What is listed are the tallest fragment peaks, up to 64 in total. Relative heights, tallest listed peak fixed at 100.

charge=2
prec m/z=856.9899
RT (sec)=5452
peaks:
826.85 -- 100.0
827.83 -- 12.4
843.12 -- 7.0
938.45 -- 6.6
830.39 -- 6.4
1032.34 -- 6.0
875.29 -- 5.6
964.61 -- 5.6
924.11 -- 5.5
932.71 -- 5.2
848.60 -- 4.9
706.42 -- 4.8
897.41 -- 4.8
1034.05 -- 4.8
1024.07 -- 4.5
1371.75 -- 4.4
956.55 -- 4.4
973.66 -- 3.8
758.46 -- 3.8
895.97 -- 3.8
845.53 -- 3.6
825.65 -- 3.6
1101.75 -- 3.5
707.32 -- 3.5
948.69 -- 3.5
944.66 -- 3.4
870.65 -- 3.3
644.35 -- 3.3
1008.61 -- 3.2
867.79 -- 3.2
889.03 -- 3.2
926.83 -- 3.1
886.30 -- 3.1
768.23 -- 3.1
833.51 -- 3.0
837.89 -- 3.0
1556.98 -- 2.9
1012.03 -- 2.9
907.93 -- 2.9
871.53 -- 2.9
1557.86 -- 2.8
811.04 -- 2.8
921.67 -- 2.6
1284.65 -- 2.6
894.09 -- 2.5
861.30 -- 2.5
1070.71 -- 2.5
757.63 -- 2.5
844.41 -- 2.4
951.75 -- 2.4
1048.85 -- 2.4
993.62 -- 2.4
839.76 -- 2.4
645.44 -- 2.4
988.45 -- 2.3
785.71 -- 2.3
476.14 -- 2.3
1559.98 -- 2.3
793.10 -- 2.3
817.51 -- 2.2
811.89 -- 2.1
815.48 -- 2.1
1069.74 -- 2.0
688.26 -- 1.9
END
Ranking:
1. [+229.1629]-LSTLILHGGGTVC[+57.0215]R: 90%
Modified residues: a TMT 6/10/11-plex tag on the N-terminus and carbamidomethylation on C13
Molecular formula: C71[13C]4H130N21[15N]O21S
Mass error: +2.7 ppm
Share of listed intensity explained: 9%
Backbone bonds with an ion: 4 of 13
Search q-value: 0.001
Organism: Homo sapiens
Measured neutral mass: 1711.965 Da
Residues whose order the peaks leave open: L1-L4, G8-R14
Matched peaks: 706.42 y7, 956.55 y9 +LH, 1069.74 y10 +I, 644.35 b4, 757.63 b5 +I, 870.65 b6 +L, 688.26 y7-H2O, 938.45 y9-H2O

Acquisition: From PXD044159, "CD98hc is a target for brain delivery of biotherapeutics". The sample derives from Homo sapiens. Protease for the digest: trypsin. Mass spectrometer Orbitrap Fusion, fragmentation CID. Fragment m/z values are accurate only to about 0.5.